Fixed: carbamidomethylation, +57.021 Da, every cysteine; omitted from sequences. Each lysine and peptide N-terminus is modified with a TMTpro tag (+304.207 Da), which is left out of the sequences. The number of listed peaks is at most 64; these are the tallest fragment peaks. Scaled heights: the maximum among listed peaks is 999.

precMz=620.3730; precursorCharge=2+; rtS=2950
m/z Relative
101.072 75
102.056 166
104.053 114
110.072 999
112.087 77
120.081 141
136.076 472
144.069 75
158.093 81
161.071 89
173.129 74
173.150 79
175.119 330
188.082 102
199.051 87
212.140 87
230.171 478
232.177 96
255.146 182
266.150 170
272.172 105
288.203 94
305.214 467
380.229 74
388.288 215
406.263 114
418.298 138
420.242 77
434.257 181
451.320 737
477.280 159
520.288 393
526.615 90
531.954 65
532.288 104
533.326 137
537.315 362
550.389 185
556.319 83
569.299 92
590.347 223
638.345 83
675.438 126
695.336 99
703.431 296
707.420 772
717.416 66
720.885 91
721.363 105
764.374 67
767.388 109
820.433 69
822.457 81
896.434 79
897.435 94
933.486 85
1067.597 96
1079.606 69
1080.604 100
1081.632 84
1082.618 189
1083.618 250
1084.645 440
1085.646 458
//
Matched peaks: y(1) 175.119, y(2) 272.172, y(5) 537.315, y(7) 707.420, b(1) 418.298, b(2) 533.326, b(3) 590.347, b(4) 703.431, y(1)-NH3 158.093, y(2)-NH3 255.146, y(5)-NH3 520.288, a(4) 675.438, int. PPA 266.150, imm R-NH3 112.087, intact tag 305.214
Likeliest peptide: LDGIPPAPR
Certainty: almost certain
Modified residues: only the fixed ones
Share of listed intensity explained: 32%
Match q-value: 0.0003
Residues whose order the peaks leave open: P5-A7

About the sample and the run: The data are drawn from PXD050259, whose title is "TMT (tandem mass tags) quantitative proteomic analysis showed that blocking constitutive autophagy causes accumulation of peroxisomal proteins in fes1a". Source organism: Arabidopsis thaliana. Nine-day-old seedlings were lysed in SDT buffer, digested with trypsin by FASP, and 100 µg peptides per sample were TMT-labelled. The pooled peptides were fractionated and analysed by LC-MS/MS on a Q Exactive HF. Conditions of this sample: material: seedlings; medium: MS solid medium. Protein cleavage by trypsin. The fragmentation method was HCD, and the measurements were made on Q Exactive HF.